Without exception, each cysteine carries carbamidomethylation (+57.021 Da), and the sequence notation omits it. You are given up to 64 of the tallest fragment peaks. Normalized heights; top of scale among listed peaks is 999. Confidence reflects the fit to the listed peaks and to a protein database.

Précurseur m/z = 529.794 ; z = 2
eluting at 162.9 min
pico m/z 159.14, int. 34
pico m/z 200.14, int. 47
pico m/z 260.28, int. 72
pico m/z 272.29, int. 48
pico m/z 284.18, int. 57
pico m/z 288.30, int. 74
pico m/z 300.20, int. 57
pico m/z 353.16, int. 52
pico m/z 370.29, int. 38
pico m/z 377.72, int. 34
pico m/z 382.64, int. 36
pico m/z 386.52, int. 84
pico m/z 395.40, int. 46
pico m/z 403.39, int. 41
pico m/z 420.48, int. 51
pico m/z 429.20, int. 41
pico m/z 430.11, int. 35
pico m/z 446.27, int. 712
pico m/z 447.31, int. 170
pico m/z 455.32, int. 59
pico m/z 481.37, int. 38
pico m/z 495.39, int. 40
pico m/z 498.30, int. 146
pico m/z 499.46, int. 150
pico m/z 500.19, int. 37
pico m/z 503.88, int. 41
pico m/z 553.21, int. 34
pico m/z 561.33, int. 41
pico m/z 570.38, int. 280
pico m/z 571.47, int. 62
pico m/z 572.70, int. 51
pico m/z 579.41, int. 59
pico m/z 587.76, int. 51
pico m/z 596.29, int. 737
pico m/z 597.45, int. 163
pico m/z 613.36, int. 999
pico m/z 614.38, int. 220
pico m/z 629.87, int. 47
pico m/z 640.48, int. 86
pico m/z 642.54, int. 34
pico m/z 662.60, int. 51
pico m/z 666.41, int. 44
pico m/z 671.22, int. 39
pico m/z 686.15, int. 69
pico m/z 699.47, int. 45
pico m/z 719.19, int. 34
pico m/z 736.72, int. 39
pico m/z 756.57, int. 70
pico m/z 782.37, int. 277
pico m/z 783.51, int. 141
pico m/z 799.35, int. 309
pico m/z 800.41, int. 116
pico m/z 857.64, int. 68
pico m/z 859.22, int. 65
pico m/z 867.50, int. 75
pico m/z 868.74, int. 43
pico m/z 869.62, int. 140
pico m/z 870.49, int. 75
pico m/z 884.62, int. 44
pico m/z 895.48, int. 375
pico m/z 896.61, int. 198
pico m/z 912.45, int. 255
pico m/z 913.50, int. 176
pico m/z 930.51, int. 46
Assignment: (carb)-RVAQDWLK (85%)
PTMs: carbamylation on the N-terminus
Matched intensity: 67%
Bond coverage: 6 of 7
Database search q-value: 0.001
Taxon: Homo sapiens
Observed mass: 1057.573 Da
Matched peaks: 159.14 is imm. W; 200.14 is b1+; 260.28 is y2+; 353.16 is b3-NH3+; 370.29 is b3+; 446.27 is y3+; 447.31 is y3+ 13C; 498.30 is b4+; 561.33 is y4+; 596.29 is b5-NH3+; 597.45 is b5-NH3+ 13C; 613.36 is b5+; 614.38 is b5+ 13C; 782.37 is b6-NH3+; 783.51 is b6-NH3+ 13C; 799.35 is b6+; 800.41 is b6+ 13C; 895.48 is b7-NH3+; 896.61 is b7-NH3+ 13C; 912.45 is b7+; 913.50 is b7+ 13C

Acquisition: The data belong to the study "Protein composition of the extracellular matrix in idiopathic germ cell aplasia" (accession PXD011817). organism=Homo sapiens. The study asks which changes in the testicular extracellular matrix accompany idiopathic germ cell aplasia in infertile men. Decellularized ECM from testis tissue of 10 men with idiopathic non-obstructive azoospermia, split into positive sperm retrieval versus germ cell aplasia, was profiled by label-free proteomics in technical triplicate. Recorded for this sample: material: testis decellularized extracellular matrix; clinical group: idiopathic non-obstructive azoospermia; extract: urea/thiourea/CHAPS/Zwittergent solubilized ECM proteins, tryptic FASP digest. Proteolysis was carried out with trypsin. Acquisition instrument: LTQ Orbitrap. Fragment masses are of low resolution, good to about 0.5 m/z.